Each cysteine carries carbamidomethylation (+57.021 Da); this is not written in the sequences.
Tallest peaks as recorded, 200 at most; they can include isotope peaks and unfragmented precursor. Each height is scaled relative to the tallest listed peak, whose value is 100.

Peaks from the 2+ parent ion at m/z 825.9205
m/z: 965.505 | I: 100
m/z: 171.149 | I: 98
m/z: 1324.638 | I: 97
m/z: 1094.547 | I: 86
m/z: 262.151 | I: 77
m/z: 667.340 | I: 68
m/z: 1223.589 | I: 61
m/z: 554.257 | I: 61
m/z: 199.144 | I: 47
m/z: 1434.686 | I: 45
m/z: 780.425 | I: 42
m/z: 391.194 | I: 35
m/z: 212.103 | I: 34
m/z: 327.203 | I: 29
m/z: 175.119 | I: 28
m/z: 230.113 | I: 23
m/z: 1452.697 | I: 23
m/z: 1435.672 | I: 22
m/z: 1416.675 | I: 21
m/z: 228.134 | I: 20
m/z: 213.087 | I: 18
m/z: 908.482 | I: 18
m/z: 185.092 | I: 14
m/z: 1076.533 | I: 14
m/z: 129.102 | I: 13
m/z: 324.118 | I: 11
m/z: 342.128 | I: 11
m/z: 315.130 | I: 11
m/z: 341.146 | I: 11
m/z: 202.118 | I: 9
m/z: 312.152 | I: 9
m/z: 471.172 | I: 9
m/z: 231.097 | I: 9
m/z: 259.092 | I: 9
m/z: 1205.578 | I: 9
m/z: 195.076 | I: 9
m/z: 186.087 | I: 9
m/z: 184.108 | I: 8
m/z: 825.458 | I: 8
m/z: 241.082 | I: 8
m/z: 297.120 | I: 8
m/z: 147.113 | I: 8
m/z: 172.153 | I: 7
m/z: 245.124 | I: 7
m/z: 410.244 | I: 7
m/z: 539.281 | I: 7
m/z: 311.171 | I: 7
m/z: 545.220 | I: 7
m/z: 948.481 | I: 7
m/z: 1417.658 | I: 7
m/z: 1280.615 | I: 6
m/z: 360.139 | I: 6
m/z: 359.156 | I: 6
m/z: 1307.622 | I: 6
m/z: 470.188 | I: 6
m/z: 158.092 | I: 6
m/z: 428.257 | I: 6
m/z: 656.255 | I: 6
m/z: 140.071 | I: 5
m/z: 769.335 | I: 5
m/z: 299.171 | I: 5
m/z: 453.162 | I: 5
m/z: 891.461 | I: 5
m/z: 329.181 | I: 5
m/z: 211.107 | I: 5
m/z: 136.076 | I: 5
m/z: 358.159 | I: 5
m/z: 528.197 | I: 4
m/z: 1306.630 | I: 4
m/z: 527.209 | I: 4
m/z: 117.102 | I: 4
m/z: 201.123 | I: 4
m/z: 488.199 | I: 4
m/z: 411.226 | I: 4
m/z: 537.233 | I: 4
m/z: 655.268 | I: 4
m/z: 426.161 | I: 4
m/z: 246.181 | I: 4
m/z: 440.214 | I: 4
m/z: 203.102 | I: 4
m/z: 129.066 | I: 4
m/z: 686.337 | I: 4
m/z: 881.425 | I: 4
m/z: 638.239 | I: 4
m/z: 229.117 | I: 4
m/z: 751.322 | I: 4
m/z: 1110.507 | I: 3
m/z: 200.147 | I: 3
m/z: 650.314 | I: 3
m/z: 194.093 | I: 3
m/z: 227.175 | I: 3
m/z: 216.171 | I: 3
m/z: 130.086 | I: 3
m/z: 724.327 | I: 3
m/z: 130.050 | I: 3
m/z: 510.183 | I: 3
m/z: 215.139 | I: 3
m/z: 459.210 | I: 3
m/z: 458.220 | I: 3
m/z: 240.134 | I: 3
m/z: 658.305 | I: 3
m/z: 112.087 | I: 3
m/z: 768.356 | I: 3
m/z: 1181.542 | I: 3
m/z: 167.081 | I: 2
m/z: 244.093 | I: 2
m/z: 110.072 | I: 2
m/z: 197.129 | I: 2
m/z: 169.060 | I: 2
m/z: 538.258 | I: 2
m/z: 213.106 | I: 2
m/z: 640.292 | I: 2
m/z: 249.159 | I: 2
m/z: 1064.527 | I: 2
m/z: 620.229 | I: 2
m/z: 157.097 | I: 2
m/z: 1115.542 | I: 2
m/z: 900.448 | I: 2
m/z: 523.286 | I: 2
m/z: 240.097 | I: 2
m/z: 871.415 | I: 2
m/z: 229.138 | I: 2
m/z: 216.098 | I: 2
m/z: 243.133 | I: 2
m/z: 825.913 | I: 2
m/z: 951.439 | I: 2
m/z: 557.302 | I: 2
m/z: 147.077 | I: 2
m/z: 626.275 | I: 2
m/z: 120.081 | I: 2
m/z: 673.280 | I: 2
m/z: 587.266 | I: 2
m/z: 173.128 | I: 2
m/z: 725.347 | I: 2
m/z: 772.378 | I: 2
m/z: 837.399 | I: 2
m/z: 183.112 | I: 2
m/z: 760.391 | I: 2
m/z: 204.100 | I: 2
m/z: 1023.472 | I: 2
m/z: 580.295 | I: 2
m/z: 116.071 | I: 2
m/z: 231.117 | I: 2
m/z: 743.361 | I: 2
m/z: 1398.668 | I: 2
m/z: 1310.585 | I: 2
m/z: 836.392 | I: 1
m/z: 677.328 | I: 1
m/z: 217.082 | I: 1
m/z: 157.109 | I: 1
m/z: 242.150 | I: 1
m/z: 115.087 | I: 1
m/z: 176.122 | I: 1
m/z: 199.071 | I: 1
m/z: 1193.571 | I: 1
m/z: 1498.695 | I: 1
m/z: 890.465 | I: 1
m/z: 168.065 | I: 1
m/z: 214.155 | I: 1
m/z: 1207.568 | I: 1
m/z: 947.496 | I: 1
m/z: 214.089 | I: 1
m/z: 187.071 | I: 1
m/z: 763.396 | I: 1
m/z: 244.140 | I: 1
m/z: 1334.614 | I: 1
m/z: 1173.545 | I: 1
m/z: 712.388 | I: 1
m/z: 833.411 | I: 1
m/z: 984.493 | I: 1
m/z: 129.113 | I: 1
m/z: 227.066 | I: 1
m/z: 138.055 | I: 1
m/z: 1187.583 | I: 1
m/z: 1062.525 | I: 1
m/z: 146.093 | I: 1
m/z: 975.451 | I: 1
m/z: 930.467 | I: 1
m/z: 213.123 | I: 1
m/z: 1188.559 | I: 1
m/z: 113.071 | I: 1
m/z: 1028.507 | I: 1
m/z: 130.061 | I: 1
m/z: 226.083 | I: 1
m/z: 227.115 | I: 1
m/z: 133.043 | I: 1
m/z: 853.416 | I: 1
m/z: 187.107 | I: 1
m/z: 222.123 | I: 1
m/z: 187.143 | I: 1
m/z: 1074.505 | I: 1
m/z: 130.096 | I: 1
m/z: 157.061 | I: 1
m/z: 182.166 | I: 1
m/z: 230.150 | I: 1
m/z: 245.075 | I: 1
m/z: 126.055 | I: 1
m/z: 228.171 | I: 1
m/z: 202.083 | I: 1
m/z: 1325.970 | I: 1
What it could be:
1. VVQTEEGQILYESR, 99%
PTMs: none | Calculated mass: 1649.8261 Da | Precursor error: +0.2 ppm | Backbone bonds with an ion: 12 of 13 | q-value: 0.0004 | Stretches of unproven order: none
Peak labels: Imm-R-NH3 = 112.087; Imm-R = 129.113; Imm-Y = 136.076; y_1-H2O = 157.109; y_1-NH3 = 158.092; int EG-H2O = 169.060; a_2 = 171.149; a_2 13C = 172.153; y_1 = 175.119; y_1 13C = 176.122; int GQ = 186.087; int EG = 187.071; int ES-H2O = 199.071; b_2 = 199.144; b_2 13C = 200.147; int QT-CO = 202.118; int TE-CO = 203.102; int QT-H2O = 212.103; int TE-H2O = 213.087; int QT-H2O 13C = 213.106; int TE-H2O 13C = 214.089; int QI-CO = 214.155; int ES = 217.082; int IL = 227.175; int VQ = 228.134; int VQ 13C = 229.138; int QT = 230.113; int TE = 231.097; int QT 13C = 231.117; int EE-H2O = 241.082; int QI = 242.150; y_2-H2O = 244.140; y_2-NH3 = 245.124; int EE = 259.092; y_2 = 262.151; int EGQ-H2O = 297.120; int GQI = 299.171; int VQT-H2O = 311.171; int EGQ = 315.130; b_3 = 327.203; int VQT = 329.181; int QTE-H2O = 341.146; int TEE-H2O = 342.128; int QTE = 359.156; int TEE = 360.139; y_3 = 391.194; b_4-H2O = 410.244; b_4-NH3 = 411.226; int QTEE = 488.199; y_4-NH3 = 537.233; b_5-H2O = 539.281; y_4 = 554.257; y_5-NH3 = 650.314; y_5 = 667.340; b_6 = 686.337; b_7-H2O = 725.347; b_7 = 743.361; y_6-NH3 = 763.396; y_6 = 780.425; b_8 = 871.415; y_7-H2O = 890.465; y_7-NH3 = 891.461; y_7 = 908.482; y_8-H2O = 947.496; y_8-NH3 = 948.481; y_8 = 965.505; b_9 = 984.493; y_9-H2O = 1076.533; y_9 = 1094.547; y_10-H2O = 1205.578; y_10 = 1223.589; y_11-H2O = 1306.630; y_11-NH3 = 1307.622; y_11 = 1324.638; y_12-H2O = 1434.686; y_12 = 1452.697

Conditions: Organisms in this study: Spodoptera frugiperda and Trichoplusia ni. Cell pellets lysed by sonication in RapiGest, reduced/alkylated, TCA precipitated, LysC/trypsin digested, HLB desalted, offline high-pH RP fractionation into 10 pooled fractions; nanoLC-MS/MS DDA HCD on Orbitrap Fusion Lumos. Sample conditions: strain: Sf21; material: cells; extract: tryptic peptides, high pH reversed-phase prefractionated; method: MaxQuant Andromeda peak list, HCD FTMS. Peptides were produced with trypsin as the protease. Fragments with a clear isotope pattern were recalculated as singly charged ions.